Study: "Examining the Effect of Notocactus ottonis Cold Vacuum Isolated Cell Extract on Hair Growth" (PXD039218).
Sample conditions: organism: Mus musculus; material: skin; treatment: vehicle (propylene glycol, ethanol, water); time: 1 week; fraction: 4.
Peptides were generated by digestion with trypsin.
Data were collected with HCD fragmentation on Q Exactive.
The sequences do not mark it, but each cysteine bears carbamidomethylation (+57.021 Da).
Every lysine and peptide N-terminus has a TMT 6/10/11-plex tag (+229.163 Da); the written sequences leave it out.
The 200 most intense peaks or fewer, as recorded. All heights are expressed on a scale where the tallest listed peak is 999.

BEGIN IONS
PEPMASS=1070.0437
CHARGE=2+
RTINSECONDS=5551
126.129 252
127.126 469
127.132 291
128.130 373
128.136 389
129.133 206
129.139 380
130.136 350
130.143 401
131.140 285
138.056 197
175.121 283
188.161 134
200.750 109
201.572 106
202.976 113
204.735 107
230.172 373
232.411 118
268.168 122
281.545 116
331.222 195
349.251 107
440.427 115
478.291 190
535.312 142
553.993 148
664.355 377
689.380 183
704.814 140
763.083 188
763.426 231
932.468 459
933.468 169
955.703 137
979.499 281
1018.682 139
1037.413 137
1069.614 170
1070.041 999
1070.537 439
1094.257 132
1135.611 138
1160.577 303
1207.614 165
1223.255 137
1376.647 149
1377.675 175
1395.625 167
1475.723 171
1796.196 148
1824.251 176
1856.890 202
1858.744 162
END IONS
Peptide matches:
- TFGEVTDLDNEVNGMLR, probability 99%
Mods: only the fixed ones
Intensity explained: 69%
From protein: Laminin subunit gamma-1 (Lamc1, P02468)
Location: 1448-1464
Residues the ladder does not order: T6-D7, L8-D9, N10-E11, V12-L16
Identified fragments: 126.13 tag reporter | 127.13 tag reporter | 127.13 tag reporter | 128.13 tag reporter | 128.14 tag reporter | 129.13 tag reporter | 129.14 tag reporter | 130.14 tag reporter | 130.14 tag reporter | 131.14 tag reporter | 175.12 y1 | 230.17 tag ion | 331.22 b1 | 478.29 b2 | 535.31 b3 | 664.36 b4 | 689.38 y6 | 763.43 b5 | 932.47 y8 | 933.47 y8 M+1 | 979.50 b7 | 1070.04 p²⁺ | 1070.54 p²⁺ M+1 | 1160.58 y10 | 1207.61 b9 | 1376.65 y12 | 1475.72 y13